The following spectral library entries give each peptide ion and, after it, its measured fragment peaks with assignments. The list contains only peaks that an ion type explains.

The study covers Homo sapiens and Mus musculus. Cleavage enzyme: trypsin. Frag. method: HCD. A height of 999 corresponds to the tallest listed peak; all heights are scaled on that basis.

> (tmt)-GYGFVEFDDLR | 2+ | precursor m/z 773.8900
120.081 / 66 [F immonium]
136.075 / 32 [Y immonium]
158.092 / 36 [y1-NH3]
175.118 / 279 [y1]
201.122 / 46 [int VE-CO]
229.117 / 47 [int VE]
230.169 / 224 [whole tag]
259.195 / 39 [a1]
271.177 / 67 [y2-NH3]
287.191 / 90 [b1]
288.202 / 999 [y2]
378.128 / 43 [int FDD]
403.229 / 172 [y3]
422.260 / 81 [a2]
450.257 / 43 [b2]
507.274 / 92 [b3]
626.350 / 88 [a4]
654.346 / 249 [b4]
725.422 / 43 [a5]
753.415 / 130 [b5]
794.372 / 33 [y6]
882.456 / 205 [b6]
1097.523 / 56 [y9]
1144.551 / 105 [b8]
1259.575 / 309 [b9]
Confidence: almost certain